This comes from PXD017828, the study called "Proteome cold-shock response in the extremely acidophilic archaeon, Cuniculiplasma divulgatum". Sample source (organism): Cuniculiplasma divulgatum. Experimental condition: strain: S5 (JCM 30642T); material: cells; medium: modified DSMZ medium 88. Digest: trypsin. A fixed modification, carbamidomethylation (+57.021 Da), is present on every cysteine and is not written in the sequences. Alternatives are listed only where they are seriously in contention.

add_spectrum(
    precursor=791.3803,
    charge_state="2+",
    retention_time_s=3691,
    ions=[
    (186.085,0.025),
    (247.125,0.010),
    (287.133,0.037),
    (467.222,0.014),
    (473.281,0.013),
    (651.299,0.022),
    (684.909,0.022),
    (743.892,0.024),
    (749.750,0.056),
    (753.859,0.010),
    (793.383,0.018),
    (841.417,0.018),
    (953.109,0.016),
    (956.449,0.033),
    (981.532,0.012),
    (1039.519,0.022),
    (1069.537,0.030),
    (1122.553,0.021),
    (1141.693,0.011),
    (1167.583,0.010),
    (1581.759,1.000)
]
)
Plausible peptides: {"NATPELDFNIYRE": "90%"}
Error: -0.7 ppm | Bonds covered: 6 of 12 | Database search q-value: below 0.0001 | From protein: NifX family protein (CPM_0276, A0A1N5SP87) | Protein's organism: Cuniculiplasma divulgatum | Order not shown by the fragments: N1-A2, P4-E5, F8-I10, Y11-E13
Fragment ions: b2 (186.085) | b3 (287.133) | y3 (467.222) | y6 (841.417) | y7 (956.449) | y8 (1069.537)